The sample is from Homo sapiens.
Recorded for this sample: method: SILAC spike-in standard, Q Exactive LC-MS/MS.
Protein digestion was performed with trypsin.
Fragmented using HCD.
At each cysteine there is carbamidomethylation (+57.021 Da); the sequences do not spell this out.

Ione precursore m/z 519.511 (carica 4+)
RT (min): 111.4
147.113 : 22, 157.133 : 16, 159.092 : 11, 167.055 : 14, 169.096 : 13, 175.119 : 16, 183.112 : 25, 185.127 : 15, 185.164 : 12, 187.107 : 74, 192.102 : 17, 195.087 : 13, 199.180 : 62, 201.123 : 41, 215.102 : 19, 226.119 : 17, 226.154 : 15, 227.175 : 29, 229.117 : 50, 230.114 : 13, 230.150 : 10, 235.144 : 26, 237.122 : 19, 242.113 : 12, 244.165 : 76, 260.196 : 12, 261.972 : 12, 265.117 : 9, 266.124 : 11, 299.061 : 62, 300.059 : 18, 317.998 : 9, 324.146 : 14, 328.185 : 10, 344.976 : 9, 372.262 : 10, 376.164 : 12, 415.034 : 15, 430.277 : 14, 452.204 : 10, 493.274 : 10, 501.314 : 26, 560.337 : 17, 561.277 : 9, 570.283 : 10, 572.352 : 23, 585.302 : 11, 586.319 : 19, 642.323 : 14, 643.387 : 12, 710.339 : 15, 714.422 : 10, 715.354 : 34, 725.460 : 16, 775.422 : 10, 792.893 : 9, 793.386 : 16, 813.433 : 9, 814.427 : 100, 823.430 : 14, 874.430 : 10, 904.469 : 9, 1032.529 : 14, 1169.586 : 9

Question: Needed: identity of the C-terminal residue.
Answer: That is lysine (K).

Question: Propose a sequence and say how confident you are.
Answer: LDVYTQWHQQ[Deamidated]SQSTKPK (prob. 0.85); LDVYTQWHQQSQ[Deamidated]STKPK (prob. 0.05); LDVYTQWHQ[Deamidated]QSQSTKPK (prob. 0.05)

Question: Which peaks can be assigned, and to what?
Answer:
147.11  y1
244.17  y2
372.26  y3
560.34  y5
775.42  y7
904.47  y8
1032.53  y9
1169.59  y10
585.30  y10++
792.89  y13++
874.43  y14++
229.12  b2
328.19  b3
226.15  y2-H2O
201.12  a2
452.20  int. QWH
159.09  imm. W

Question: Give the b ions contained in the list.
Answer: b2 and b3.